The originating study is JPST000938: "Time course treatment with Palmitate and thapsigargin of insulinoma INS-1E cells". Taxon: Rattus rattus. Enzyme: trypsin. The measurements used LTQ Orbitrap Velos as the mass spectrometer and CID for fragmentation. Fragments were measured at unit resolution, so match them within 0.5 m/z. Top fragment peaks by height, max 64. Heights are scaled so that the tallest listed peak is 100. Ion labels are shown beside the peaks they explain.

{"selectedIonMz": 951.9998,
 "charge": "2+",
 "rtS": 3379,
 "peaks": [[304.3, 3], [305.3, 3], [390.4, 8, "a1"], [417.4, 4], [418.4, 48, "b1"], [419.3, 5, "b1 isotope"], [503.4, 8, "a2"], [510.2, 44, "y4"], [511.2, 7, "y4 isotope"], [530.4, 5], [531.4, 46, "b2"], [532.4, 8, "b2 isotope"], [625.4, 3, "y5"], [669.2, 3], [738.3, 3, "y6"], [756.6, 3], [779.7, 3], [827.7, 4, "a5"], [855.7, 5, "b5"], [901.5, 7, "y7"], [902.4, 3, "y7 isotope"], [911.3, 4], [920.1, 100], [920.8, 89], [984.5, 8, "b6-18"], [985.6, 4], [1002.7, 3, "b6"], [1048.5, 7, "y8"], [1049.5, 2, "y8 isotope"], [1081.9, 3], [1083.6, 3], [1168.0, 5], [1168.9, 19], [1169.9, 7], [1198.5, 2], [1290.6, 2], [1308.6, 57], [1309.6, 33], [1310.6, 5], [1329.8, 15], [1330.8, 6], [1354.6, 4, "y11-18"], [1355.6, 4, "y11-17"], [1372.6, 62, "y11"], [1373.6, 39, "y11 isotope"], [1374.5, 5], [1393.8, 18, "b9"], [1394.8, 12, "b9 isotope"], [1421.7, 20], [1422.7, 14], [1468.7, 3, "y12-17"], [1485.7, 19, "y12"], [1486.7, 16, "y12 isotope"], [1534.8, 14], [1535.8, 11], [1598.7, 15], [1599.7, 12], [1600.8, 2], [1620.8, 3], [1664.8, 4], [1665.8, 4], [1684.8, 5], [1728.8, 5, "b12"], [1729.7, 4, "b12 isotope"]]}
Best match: [iTRAQ8plex]-LLPQVM[Oxidation]YLDGYDR
Match confidence: secure
Other contenders: -
Modified residues: an iTRAQ 8-plex tag on the N-terminus and oxidation on M6; Formula: C79[13C]7H135N20[15N]O25S; Intensity explained: 45%; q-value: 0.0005; Observed mass: 1901.985 Da; Order taken from the database: P3-V5, G10-D12